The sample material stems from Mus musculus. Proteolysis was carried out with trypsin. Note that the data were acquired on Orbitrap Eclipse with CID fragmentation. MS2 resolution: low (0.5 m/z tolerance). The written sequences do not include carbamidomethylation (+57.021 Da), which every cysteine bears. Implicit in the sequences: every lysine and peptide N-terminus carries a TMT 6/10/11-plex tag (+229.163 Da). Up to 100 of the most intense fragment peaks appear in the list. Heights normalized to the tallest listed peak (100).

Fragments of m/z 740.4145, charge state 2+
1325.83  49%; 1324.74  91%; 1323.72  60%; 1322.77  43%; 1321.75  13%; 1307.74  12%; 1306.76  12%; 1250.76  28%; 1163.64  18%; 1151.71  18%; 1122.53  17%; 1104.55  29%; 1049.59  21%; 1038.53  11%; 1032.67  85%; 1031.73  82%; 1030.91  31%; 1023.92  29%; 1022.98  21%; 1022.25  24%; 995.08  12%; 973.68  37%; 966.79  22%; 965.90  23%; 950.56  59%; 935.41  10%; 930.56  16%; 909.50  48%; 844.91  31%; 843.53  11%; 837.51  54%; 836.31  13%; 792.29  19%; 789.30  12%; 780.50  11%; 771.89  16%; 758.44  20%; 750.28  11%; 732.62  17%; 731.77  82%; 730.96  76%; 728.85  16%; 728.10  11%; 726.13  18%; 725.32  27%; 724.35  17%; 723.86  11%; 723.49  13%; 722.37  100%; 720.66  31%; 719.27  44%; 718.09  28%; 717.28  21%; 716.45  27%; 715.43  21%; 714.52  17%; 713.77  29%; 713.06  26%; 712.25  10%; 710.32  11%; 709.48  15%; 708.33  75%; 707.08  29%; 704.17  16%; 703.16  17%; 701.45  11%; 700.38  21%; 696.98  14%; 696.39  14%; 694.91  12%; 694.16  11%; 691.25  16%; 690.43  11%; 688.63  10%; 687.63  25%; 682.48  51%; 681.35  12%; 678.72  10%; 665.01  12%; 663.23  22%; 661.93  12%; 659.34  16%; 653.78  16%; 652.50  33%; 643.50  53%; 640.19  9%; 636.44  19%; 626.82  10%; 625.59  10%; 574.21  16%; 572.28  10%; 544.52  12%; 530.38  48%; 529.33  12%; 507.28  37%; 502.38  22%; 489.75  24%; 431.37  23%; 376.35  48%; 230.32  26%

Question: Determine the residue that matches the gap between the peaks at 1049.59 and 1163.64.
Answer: Peak-to-peak difference 114.05; matches asparagine (N), residue mass 114.04.

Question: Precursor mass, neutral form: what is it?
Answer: Evaluating 2 × (m/z − 1.00728) gives 1478.814 Da.

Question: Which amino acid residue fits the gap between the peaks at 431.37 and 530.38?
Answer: The gap equals 99.01 and corresponds to valine (V), which has a residue mass of 99.07.

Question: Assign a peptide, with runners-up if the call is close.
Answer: SNVLSNEMK (prob. 99%)

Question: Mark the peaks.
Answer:
  376.35 y1+
  431.37 b2+
  502.38 a3+
  507.28 y2+
  530.38 b3+
  636.44 y3+
  643.50 b4+
  731.77 precursor-H2O++
  837.51 y5+
  950.56 y6+
  973.68 b7+
  1049.59 y7+
  1104.55 b8+
  1163.64 y8+